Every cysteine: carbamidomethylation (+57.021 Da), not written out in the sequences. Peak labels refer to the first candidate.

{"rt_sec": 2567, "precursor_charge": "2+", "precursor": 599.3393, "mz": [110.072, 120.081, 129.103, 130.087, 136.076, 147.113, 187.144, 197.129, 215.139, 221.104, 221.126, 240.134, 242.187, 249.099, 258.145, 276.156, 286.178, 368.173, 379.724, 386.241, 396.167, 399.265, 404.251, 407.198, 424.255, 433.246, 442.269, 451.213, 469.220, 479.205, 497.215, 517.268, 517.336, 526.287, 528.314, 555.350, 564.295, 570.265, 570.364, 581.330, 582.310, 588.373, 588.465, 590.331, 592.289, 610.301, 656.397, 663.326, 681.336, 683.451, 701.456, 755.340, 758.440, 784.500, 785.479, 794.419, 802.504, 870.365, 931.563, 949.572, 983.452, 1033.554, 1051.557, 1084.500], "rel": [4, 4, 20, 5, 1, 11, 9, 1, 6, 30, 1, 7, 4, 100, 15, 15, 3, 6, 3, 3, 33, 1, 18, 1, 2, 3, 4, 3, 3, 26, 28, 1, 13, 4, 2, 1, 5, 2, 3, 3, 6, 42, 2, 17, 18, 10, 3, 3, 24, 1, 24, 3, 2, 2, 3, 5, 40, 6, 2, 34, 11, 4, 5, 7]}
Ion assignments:
147.113 y1+ +K
276.156 y2+ +E
404.251 y3+ +K
517.336 y4+ +L
588.373 y5+ +A
701.456 y6+ +I
802.504 y7+ +T
949.572 y8+ +F
249.099 b2+ +[Gln->pyro-Glu]-QH
396.167 b3+ +F
497.215 b4+ +T
610.301 b5+ +I
681.336 b6+ +A
794.419 b7+ +L
1051.557 b9+ +KE
526.287 b9++
129.103 y1-H2O+
130.087 y1-NH3+
258.145 y2-H2O+
386.241 y3-H2O+
570.364 y5-H2O+
286.178 y5-NH3++
683.451 y6-H2O+
784.500 y7-H2O+
785.479 y7-NH3+
931.563 y8-H2O+
479.205 b4-H2O+
592.289 b5-H2O+
663.326 b6-H2O+
1033.554 b9-H2O+
221.104 a2+
368.173 a3+
469.220 a4+
590.331 p-H2O++
187.144 internal TI-CO
197.129 internal TI-H2O
215.139 internal TI
242.187 internal LK
433.246 internal FTIA
442.269 internal ALKE
110.072 immonium H
120.081 immonium F
Possible sequences:
* [Gln->pyro-Glu]-QHFTIALKEK (very high, 99%)
PTMs: cyclisation to pyroglutamate on the N-terminus; Explained intensity: 89%; From protein: E3 ubiquitin-protein ligase RNF31 (RNF31, Q96EP0); Position in protein: 728-737; Taxon: Homo sapiens; Neutral mass: 1196.664 Da; Order not shown by the fragments: Q1-H2

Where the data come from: The origin of the sample is Homo sapiens. Proteolysis was carried out with trypsin. Acquired with HCD fragmentation.